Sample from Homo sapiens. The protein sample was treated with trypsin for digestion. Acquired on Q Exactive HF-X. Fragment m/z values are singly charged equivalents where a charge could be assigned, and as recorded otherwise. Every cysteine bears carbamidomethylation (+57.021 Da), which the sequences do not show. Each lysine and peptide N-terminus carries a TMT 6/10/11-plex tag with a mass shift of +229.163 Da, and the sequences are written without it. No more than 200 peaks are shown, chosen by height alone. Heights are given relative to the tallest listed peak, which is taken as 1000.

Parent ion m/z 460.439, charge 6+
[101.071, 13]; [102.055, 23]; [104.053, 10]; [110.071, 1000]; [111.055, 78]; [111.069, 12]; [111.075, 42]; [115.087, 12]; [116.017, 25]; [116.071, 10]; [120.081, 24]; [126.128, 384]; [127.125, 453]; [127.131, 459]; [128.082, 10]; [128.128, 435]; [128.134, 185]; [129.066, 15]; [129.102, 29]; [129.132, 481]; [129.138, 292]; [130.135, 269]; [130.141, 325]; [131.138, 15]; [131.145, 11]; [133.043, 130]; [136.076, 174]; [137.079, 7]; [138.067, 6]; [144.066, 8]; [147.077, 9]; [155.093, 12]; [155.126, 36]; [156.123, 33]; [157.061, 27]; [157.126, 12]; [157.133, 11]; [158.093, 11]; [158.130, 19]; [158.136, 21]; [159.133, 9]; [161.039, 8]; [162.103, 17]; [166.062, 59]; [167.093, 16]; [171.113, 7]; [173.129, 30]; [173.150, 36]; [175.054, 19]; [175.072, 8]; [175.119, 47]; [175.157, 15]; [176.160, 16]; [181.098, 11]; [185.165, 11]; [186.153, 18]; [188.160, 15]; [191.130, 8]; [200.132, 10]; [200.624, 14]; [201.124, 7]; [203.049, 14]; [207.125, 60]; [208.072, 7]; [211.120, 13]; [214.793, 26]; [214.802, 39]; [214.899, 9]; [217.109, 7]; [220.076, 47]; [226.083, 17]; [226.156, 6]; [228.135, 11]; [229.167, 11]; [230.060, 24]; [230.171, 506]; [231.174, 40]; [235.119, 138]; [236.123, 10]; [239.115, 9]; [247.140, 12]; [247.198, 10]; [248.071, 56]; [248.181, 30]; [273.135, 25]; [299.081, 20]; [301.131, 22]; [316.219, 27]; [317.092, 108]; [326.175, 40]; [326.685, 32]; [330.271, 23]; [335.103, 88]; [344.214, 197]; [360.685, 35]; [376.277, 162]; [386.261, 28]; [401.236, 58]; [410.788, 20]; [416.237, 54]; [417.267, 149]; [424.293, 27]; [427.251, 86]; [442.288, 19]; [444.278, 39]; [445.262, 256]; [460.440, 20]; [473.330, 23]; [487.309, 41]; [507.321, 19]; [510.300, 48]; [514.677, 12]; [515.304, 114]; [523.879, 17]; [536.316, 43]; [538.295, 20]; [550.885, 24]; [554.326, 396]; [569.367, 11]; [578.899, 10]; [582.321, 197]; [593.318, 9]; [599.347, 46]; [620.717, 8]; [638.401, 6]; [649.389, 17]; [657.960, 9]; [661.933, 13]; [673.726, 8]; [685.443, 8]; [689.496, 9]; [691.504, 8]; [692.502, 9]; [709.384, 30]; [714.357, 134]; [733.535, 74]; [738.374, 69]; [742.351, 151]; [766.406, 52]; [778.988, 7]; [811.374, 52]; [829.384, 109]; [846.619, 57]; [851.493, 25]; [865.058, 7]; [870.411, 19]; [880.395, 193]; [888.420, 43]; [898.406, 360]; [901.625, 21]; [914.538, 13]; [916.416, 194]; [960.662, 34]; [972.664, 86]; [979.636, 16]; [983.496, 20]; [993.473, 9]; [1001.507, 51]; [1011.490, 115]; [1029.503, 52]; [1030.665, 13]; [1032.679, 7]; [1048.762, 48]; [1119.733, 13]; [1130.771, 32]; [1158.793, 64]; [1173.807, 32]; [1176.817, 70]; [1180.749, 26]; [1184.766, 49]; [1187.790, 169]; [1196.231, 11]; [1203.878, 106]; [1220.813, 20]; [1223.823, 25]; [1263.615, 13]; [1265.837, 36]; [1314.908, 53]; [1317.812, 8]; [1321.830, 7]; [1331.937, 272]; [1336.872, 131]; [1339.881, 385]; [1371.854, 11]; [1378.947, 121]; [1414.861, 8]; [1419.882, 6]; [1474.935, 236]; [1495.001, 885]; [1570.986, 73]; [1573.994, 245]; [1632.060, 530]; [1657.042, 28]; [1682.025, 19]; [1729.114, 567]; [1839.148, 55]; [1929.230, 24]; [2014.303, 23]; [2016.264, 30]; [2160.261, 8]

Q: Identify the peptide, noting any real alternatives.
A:
  NTHCSSLPHYQKLKK	0.99

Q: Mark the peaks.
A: imm. H = 110.071 | y6+ = 1495.001 | y8+ = 1729.114 | y7+ = 1632.060 | whole tag = 230.171 | tag reporter = 129.132 | tag reporter = 127.131 | tag reporter = 127.125 | tag reporter = 128.128 | a3+ = 554.326 | tag reporter = 126.128 | b6-H2O+ = 898.406 | tag reporter = 130.141 | tag reporter = 129.138 | y5+ = 1331.937 | tag reporter = 130.135 | b2+ = 445.262 | b3+ = 582.321 | b1+ = 344.214 | b6+ = 916.416 | tag reporter = 128.134 | imm. Y = 136.076 | y1+ = 376.277 | b4+ = 742.351 | a2+ = 417.267 | int(PH) = 235.119 | a4+ = 714.357 | imm. C(cam) = 133.043 | b7-H2O+ = 1011.490 | b5+ = 829.384 | int(CSS-H2O) = 317.092 | y4+ = 1203.878 | int(CSS) = 335.103 | b2-H2O+ = 427.251 | y2+ = 733.535 | int(PH-CO) = 207.125 | y3+ = 846.619 | int(CS) = 248.071 | y5-NH3+ = 1314.908 | b7+ = 1029.503 | b5-H2O+ = 811.374 | a7+ = 1001.507 | int(CS-CO) = 220.076 | a6+ = 888.420 | imm. H iso1 = 111.075 | whole tag iso1 = 231.174 | int(SL-CO) = 173.129 | y11+ = 2016.264 | int(SS-H2O) = 157.061 | a1+ = 316.219 | int(HY-CO) = 273.135 | int(CS-H2O) = 230.060 | y10+ = 1929.230 | int(HY) = 301.131 | p^6 = 460.440 | int(YQK) = 649.389 | tag reporter = 131.138 | b9+ = 1263.615 | int(TH-CO) = 211.120 | imm. Q = 101.071 | tag reporter = 131.145 | int(PH) iso1 = 236.123 | y5-NH3++ = 657.960 | int(SS-CO) = 147.077 | int(TH) = 239.115 | int(SS) = 175.072 | int(SL) = 201.124 | y8++ = 865.058 | imm. Y iso1 = 137.079

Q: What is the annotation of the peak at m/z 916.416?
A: m/z 916.416 corresponds to b6+, i.e. the first 6 residues (NTHCSS), charge 1+.